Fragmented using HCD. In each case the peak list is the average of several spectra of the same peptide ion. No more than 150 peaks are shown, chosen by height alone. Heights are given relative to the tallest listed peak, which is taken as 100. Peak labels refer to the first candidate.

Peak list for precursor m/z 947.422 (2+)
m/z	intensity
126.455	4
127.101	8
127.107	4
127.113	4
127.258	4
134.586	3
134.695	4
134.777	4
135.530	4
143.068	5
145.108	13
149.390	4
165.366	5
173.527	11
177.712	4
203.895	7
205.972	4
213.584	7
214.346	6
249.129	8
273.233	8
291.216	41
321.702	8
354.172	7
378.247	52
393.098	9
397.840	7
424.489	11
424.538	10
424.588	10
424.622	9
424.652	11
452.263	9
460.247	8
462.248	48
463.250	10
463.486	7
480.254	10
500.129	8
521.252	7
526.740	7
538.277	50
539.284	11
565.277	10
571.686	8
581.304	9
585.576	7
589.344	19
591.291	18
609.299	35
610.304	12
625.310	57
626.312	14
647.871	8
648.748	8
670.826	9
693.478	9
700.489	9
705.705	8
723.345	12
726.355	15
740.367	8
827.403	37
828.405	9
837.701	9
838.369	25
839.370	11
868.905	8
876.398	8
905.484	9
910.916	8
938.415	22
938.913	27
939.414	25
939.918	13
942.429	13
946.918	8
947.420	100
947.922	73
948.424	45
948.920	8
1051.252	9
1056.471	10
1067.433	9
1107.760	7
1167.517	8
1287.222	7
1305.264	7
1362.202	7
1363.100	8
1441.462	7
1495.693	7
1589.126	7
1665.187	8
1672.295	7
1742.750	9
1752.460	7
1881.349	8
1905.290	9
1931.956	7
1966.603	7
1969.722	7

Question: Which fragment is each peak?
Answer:
291.216: y1
378.247: y2
538.277: y3
625.310: y4
726.355: y5
827.403: y6
942.429: y7
1056.471: y8
480.254: b3
609.299: b4
723.345: b5
838.369: b6
1067.433: b8
521.252: y3-NH3
462.248: b3-H2O
591.291: b4-H2O
452.263: a3
581.304: a4
938.415: prec-H2O^2
947.420: prec^2
145.108: intact tag
463.250: b3-H2O M+1
539.284: y3 M+1
610.304: b4 M+1
626.312: y4 M+1
828.405: y6 M+1
839.370: b6 M+1
938.913: prec-H2O^2 M+1
939.414: prec-H2O^2 M+2
939.918: prec-H2O^2 M+3
947.922: prec^2 M+1
948.424: prec^2 M+2
948.920: prec^2 M+3

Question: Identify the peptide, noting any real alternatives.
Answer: [iTRAQ4plex]-AYTENDNDTTSC[Carbamidomethyl]SK[iTRAQ4plex]
Reliability: 0.99
Next best: nothing close

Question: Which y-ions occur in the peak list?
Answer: y1, y2, y3, y4, y5, y6, y7 and y8.